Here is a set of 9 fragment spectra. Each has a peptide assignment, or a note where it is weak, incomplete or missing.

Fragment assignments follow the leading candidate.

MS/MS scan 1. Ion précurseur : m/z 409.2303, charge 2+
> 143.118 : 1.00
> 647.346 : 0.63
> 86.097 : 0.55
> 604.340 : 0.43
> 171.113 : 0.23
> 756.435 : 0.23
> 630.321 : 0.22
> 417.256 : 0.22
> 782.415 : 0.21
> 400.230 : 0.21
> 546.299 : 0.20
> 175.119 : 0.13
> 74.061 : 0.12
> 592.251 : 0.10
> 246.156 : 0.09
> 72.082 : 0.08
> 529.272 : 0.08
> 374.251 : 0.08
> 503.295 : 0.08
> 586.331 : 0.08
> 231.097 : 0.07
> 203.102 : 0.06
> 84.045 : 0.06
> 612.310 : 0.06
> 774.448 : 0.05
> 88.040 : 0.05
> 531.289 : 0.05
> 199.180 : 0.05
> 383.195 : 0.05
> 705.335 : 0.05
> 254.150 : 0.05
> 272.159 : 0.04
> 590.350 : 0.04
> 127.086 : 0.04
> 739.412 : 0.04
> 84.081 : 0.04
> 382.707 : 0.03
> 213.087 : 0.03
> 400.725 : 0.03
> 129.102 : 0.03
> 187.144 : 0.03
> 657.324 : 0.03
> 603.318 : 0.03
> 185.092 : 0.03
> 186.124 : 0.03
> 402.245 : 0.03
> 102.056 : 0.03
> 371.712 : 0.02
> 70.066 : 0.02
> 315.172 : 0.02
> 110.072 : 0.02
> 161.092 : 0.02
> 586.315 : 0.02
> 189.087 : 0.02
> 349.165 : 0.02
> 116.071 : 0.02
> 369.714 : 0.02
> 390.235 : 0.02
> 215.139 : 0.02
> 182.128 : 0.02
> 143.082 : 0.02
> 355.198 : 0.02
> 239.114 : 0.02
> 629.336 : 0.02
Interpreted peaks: 175.12 [y(1)], 246.16 [y(2)], 417.26 [y(3)], 546.30 [y(4)], 647.35 [y(5)], 171.11 [b(2)], 272.16 [b(3)], 529.27 [y(4)-NH3], 629.34 [y(5)-H2O], 630.32 [y(5)-NH3], 315.17 [y(5)-H2O++], 371.71 [y(6)-H2O++], 254.15 [b(3)-H2O], 383.20 [b(4)-H2O], 143.12 [a(2)], 187.14 [int(LT-CO)], 203.10 [int(TE-CO)], 213.09 [int(TE-H2O)], 215.14 [int(LT)], 231.10 [int(TE)], 74.06 [Imm-T], 84.05 [Imm-E-H2O], 86.10 [Imm-L/I], 102.06 [Imm-E]
Match: GLTEK(carb)AR
Conf.: 90%
Lower-ranked matches: none close
Molecular formula: C33H60N12O12
Error: +0.8 ppm
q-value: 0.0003
Residues the ladder does not order: G1-L2

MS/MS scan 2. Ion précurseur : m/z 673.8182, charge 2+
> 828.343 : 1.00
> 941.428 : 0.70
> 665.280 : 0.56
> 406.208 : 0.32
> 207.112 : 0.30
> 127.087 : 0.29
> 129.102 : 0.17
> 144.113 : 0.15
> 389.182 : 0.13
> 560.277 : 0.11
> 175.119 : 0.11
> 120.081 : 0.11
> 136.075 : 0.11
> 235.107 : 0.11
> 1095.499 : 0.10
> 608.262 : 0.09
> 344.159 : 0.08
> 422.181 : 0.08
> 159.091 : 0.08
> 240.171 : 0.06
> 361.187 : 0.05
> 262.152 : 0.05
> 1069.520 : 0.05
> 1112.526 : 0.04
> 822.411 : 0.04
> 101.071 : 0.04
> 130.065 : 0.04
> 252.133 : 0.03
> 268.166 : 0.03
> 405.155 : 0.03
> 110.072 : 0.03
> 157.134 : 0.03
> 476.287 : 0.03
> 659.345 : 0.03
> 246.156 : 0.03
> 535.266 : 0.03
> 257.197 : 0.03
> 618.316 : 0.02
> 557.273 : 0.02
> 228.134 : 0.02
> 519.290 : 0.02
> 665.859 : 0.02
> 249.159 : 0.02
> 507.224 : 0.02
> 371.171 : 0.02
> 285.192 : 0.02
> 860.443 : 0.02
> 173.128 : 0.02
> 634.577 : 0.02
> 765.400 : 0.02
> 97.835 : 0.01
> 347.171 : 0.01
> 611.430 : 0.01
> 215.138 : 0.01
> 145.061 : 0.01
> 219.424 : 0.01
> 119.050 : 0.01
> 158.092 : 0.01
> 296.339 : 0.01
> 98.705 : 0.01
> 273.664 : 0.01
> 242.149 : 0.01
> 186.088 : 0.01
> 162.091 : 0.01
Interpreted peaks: 175.12 [y(1)], 262.15 [y(2)], 422.18 [y(3)], 608.26 [y(4)], 665.28 [y(5)], 828.34 [y(6)], 941.43 [y(7)], 1112.53 [y(8)], 235.11 [b(2)], 406.21 [b(3)], 519.29 [b(4)], 158.09 [y(1)-NH3], 405.16 [y(3)-NH3], 1095.50 [y(8)-NH3], 389.18 [b(3)-NH3], 361.19 [b(6)-H2O++], 207.11 [a(2)], 257.20 [int(K(carb)L-CO)], 285.19 [int(K(carb)L)], 120.08 [Imm-F], 136.08 [Imm-Y], 159.09 [Imm-W]
Match: SFK(carb)LYGWC(cam)SR
Conf.: 90%
Lower-ranked matches: none close
Molecular formula: C61H87N17O16S
Error: -1.4 ppm
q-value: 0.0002
Residues the ladder does not order: S1-F2

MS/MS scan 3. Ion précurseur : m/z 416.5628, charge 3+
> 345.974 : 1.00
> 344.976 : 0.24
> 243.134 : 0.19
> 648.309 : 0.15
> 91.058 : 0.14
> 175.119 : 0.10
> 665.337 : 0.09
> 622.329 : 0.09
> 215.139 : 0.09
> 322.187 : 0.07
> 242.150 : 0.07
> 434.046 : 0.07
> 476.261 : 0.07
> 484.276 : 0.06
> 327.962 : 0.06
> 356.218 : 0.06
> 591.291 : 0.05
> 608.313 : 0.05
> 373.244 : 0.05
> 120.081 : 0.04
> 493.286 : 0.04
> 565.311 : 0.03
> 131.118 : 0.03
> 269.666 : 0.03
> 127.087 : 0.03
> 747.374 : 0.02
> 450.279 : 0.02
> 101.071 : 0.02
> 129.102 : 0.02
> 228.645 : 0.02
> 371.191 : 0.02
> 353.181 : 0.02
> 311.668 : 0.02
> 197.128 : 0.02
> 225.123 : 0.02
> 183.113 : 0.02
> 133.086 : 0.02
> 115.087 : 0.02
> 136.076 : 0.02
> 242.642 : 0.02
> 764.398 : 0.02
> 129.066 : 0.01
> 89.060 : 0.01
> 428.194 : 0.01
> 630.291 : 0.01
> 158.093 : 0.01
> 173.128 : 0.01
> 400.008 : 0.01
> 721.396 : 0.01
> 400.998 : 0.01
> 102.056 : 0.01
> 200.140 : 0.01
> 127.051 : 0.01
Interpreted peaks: 175.12 [y(1)], 322.19 [y(2)], 493.29 [y(3)], 608.31 [y(4)], 665.34 [y(5)], 764.40 [y(6)], 243.13 [b(2)], 356.22 [b(3)], 484.28 [b(4)], 158.09 [y(1)-NH3], 476.26 [y(3)-NH3], 591.29 [y(4)-NH3], 648.31 [y(5)-NH3], 747.37 [y(6)-NH3], 225.12 [b(2)-H2O], 215.14 [a(2)], 353.18 [int(ELQ-H2O)], 371.19 [int(ELQ)], 101.07 [Imm-Q], 102.06 [Imm-E], 120.08 [Imm-F]
Match: IELQVGDK(carb)FR
Conf.: 90%
Lower-ranked matches: none close
Molecular formula: C55H90N16O17
Error: -0.3 ppm
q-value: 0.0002
Residues the ladder does not order: I1-E2

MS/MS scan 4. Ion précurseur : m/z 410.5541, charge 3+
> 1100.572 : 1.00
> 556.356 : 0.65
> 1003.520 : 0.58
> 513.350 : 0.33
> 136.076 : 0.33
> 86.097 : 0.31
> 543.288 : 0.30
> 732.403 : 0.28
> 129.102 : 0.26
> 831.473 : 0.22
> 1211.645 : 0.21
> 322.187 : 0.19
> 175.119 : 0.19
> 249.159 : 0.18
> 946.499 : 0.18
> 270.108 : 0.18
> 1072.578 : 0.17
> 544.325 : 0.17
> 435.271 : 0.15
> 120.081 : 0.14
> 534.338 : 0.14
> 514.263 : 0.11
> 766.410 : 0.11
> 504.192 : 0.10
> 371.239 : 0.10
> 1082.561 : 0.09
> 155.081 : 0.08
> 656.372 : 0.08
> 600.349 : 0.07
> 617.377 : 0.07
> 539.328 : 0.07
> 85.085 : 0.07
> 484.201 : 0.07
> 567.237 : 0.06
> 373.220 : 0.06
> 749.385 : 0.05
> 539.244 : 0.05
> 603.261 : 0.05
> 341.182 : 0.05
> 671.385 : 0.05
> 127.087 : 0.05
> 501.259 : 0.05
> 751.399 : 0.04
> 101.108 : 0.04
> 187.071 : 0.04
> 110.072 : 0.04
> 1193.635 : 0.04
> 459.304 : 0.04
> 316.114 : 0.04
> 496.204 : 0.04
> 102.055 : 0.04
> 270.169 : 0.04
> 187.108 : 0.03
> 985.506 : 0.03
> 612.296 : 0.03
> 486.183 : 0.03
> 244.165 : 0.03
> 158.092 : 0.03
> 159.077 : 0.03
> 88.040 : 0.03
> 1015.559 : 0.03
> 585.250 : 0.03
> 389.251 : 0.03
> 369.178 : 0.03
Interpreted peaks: 175.12 [y(1)], 459.30 [y(3)], 556.36 [y(4)], 504.19 [b(5)], 603.26 [b(6)], 158.09 [y(1)-NH3], 539.33 [y(4)-NH3], 270.17 [y(4)-NH3++], 486.18 [b(5)-H2O], 585.25 [b(6)-H2O], 86.10 [Imm-L/I], 102.06 [Imm-E]
Match: TSGEEVAPLK(carb)R
Conf.: 90%
Lower-ranked matches: none close
Molecular formula: C51H88N16O19
Error: -0.6 ppm
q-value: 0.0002
Residues the ladder does not order: T1-E5, L9-K10

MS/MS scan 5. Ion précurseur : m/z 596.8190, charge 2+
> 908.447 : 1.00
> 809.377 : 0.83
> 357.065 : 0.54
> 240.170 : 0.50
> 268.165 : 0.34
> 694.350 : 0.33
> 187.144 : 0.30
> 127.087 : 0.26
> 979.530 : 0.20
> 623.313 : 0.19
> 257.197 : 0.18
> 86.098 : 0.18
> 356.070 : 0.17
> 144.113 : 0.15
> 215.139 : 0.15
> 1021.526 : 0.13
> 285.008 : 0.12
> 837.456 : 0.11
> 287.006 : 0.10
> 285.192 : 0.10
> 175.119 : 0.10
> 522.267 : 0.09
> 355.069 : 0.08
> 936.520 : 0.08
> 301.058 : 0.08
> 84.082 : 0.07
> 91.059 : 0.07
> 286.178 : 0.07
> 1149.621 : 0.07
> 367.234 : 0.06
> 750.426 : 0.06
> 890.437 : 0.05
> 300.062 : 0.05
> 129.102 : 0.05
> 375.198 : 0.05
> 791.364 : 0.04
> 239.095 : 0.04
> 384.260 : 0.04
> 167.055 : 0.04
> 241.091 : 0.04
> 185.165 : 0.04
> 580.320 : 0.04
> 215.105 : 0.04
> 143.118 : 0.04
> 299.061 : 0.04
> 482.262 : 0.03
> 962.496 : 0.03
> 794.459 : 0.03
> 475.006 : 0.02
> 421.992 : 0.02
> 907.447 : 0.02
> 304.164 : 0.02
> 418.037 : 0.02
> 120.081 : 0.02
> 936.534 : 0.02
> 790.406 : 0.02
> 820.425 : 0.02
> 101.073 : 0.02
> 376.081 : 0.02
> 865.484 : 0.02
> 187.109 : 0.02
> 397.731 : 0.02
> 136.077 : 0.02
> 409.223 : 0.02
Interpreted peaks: 175.12 [y(1)], 304.16 [y(2)], 375.20 [y(3)], 522.27 [y(4)], 623.31 [y(5)], 694.35 [y(6)], 809.38 [y(7)], 908.45 [y(8)], 1021.53 [y(9)], 285.19 [b(2)], 384.26 [b(3)], 791.36 [y(7)-H2O], 890.44 [y(8)-H2O], 268.17 [b(2)-NH3], 367.23 [b(3)-NH3], 482.26 [b(4)-NH3], 144.11 [a(1)], 257.20 [a(2)], 86.10 [Imm-L/I], 120.08 [Imm-F]
Match: K(carb)LVDATFAER
Conf.: 90%
Lower-ranked matches: none close
Molecular formula: C52H85N15O17
Error: -1.1 ppm
Residues the ladder does not order: none

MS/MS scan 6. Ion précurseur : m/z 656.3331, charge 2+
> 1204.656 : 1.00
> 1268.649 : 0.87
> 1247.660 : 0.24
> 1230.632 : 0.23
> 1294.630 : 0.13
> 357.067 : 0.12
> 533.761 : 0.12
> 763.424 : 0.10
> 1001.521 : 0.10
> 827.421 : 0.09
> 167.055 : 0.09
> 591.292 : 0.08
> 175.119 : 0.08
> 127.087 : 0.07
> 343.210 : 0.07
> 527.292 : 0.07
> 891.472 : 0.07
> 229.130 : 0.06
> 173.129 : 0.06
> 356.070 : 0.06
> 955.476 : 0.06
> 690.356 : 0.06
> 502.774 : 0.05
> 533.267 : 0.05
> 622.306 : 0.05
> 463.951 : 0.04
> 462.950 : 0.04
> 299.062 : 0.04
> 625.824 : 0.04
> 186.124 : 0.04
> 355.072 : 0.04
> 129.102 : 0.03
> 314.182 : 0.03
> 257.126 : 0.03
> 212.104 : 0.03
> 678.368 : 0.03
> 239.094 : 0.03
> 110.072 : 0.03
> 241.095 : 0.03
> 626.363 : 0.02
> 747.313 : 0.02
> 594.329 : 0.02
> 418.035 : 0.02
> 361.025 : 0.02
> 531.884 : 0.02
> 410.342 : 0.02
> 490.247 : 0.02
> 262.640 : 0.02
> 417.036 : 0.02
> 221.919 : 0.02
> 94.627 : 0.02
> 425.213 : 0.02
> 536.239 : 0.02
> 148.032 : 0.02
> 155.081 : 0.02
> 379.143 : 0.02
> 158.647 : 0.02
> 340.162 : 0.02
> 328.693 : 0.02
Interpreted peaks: 175.12 [y(1)], 343.21 [y(3)], 490.25 [y(4)], 591.29 [y(5)], 690.36 [y(6)], 827.42 [y(7)], 955.48 [y(8)], 229.13 [b(2)], 622.31 [b(5)], 533.76 [b(9)++], 527.29 [y(5)-CH4SO], 626.36 [y(6)-CH4SO], 763.42 [y(7)-CH4SO], 533.27 [y(9)-H2O++], 212.10 [b(2)-NH3], 340.16 [b(3)-NH3], 110.07 [Imm-H]
Match: (carb)-GKQQHVTM(ox)PAR
Conf.: 45%
Lower-ranked matches: GK(carb)QQHVTM(ox)PAR, probability 40%; anything else, probability 15%
The doubt is over which residue is modified.

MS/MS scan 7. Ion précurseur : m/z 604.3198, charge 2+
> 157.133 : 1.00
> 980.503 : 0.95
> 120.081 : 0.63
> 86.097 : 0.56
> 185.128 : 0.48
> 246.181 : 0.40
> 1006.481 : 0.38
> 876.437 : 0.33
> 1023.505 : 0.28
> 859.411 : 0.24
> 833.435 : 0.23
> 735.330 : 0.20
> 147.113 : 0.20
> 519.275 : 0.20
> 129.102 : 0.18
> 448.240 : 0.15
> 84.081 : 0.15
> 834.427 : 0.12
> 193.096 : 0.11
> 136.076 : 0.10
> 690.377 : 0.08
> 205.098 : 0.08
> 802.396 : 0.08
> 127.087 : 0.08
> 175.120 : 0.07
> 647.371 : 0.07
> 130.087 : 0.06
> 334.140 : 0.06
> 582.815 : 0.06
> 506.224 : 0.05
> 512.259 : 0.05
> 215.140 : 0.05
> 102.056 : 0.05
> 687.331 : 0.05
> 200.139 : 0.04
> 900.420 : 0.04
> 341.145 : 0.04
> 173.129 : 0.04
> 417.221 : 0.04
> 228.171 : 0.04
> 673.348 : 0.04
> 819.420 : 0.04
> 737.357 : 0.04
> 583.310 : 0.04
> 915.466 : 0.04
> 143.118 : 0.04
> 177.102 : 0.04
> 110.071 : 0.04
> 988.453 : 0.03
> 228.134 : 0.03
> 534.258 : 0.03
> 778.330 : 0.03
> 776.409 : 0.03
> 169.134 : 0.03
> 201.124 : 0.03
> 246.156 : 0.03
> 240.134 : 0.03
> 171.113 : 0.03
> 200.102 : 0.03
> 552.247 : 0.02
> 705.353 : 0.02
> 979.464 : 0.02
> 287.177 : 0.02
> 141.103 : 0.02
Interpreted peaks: 147.11 [y(1)], 246.18 [y(2)], 448.24 [y(4)], 519.28 [y(5)], 690.38 [y(6)], 819.42 [y(7)], 876.44 [y(8)], 1023.51 [y(9)], 512.26 [y(9)++], 185.13 [b(2)], 129.10 [y(1)-H2O], 130.09 [y(1)-NH3], 228.17 [y(2)-H2O], 673.35 [y(6)-NH3], 802.40 [y(7)-NH3], 859.41 [y(8)-NH3], 1006.48 [y(9)-NH3], 157.13 [a(2)], 177.10 [int(FG-CO)], 205.10 [int(FG)], 334.14 [int(FGE)], 84.08 [Imm-K-NH3], 86.10 [Imm-L/I], 102.06 [Imm-E], 120.08 [Imm-F]
Match: AIFGEK(carb)ASDVK
Conf.: 90%
Lower-ranked matches: none close
Molecular formula: C53H86N14O18
Error: +0.5 ppm
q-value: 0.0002
Residues the ladder does not order: A1-I2, S8-D9

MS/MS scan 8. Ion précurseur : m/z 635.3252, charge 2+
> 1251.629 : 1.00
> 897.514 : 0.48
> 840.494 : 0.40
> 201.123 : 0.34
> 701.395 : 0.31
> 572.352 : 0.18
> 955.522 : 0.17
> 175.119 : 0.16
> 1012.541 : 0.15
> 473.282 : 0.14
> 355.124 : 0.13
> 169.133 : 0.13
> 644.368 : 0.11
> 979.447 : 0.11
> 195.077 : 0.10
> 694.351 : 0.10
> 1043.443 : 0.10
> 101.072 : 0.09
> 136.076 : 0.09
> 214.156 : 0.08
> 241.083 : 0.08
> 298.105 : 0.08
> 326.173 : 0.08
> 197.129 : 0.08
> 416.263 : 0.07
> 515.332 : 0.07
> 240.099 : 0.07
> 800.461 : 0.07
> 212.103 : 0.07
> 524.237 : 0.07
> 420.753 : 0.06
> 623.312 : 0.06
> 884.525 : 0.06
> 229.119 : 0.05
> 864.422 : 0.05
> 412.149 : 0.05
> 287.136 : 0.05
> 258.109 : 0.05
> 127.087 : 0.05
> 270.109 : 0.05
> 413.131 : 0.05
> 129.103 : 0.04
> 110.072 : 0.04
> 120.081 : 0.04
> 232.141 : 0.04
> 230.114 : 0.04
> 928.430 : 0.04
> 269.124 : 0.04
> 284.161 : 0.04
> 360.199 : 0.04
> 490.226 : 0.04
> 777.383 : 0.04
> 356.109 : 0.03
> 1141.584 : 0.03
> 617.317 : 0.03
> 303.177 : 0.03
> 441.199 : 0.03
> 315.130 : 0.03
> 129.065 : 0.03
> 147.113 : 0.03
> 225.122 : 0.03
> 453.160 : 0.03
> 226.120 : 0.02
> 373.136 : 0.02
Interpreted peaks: 175.12 [y(1)], 303.18 [y(2)], 416.26 [y(3)], 515.33 [y(4)], 701.40 [y(5)], 800.46 [y(6)], 897.51 [y(7)], 1012.54 [y(8)], 1141.58 [y(9)], 258.11 [b(2)], 373.14 [b(3)], 240.10 [b(2)-H2O], 241.08 [b(2)-NH3], 355.12 [b(3)-H2O], 356.11 [b(3)-NH3], 453.16 [b(4)-NH3], 101.07 [a(1)], 230.11 [a(2)], 441.20 [int(EDPV)]
Match: QEDPVE(cam)VLQR
Conf.: 55%
Lower-ranked matches: anything else, probability 45%

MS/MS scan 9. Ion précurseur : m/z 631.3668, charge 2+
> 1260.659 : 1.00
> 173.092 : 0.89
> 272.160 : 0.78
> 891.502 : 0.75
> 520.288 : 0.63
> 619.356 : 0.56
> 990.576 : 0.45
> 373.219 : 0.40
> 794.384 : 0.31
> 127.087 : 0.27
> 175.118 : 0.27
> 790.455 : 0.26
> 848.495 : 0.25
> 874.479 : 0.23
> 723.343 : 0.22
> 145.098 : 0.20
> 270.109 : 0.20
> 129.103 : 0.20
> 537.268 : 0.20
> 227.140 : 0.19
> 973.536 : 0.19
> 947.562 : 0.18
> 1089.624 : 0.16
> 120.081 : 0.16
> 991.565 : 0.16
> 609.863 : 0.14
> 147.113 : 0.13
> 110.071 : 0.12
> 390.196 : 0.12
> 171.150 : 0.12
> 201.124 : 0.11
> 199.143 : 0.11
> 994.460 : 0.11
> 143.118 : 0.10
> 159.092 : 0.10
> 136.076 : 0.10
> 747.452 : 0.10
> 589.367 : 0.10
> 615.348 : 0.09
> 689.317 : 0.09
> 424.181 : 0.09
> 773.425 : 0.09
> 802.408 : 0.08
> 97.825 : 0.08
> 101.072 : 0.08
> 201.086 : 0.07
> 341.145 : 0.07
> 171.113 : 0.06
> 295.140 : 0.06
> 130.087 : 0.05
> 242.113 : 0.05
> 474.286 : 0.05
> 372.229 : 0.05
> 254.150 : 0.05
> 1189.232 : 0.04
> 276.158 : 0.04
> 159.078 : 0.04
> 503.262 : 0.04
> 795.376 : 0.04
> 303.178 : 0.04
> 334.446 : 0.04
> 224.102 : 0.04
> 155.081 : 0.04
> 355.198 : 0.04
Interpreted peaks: 175.12 [y(1)], 373.22 [y(3)], 520.29 [y(4)], 619.36 [y(5)], 790.46 [y(6)], 891.50 [y(7)], 990.58 [y(8)], 173.09 [b(2)], 272.16 [b(3)], 503.26 [y(4)-NH3], 773.43 [y(6)-NH3], 874.48 [y(7)-NH3], 973.54 [y(8)-NH3], 155.08 [b(2)-H2O], 254.15 [b(3)-H2O], 145.10 [a(2)], 143.12 [int(AV-CO)], 171.11 [int(AV)], 171.15 [int(VV-CO)], 199.14 [int(VV)], 201.12 [int(VT)], 120.08 [Imm-F]
Match: TAVVTK(carb)VFPTR
Conf.: 90%
Lower-ranked matches: none close
Molecular formula: C57H96N16O16
Error: +0.0 ppm
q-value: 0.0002
Residues the ladder does not order: T1-A2, P9-T10

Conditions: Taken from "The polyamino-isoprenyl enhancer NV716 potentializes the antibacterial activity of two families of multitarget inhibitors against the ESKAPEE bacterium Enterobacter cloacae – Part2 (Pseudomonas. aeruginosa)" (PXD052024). This sample is of Pseudomonas aeruginosa BWHPSA046 origin. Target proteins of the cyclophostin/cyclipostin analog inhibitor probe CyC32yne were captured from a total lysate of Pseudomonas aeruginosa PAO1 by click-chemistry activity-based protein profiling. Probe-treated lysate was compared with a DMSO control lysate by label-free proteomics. Cleaved with trypsin. Instrument for these spectra: Q Exactive Plus. These are deconvoluted peaks, so an ion of higher charge, the precursor included, can appear at its 1+ m/z.